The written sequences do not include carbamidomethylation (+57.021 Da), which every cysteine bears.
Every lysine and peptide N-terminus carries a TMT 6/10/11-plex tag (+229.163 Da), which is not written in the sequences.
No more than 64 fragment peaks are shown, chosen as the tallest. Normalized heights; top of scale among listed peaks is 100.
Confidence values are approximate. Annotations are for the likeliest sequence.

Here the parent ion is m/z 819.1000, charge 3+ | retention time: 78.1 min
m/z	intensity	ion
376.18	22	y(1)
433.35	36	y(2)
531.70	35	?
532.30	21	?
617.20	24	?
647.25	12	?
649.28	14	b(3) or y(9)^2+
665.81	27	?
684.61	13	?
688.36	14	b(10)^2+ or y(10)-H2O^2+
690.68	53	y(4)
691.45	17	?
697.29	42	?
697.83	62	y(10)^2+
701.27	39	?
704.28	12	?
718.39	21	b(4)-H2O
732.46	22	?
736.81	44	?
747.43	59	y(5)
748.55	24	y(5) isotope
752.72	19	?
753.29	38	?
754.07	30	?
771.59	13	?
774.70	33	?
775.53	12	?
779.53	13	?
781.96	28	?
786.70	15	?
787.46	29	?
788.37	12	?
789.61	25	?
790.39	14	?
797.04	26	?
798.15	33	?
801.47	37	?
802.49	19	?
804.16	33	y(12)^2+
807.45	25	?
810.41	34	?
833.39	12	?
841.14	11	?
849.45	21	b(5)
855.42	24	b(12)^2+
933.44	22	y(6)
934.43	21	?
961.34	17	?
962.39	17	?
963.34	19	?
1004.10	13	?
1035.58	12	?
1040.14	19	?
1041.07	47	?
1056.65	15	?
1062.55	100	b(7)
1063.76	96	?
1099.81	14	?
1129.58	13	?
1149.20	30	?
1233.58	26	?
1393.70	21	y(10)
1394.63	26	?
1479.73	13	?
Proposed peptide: YQQSINVPDTFWGEQGK [0.99]
Modified residues: only the fixed ones
Theoretical neutral mass: 2454.2585 Da
Explained intensity: 31%
Bonds covered: 7 of 16
Protein match: Acetyl-coenzyme A synthetase (acs, P27550)
Protein positions: 28-44
Organism: Escherichia coli
Observed mass: 2454.278 Da
Order taken from the database: Y1-I5, N6-V7, P8-F11, E14-Q15

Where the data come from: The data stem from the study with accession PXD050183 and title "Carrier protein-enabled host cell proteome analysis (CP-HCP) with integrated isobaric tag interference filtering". The material is from Escherichia coli. Sample conditions: strain: DH5-alpha; material: cell lysate digest; medium: LB broth. enzyme=trypsin. Instrument: Orbitrap Fusion; fragmentation: CID. Fragment tolerance: 0.5 m/z.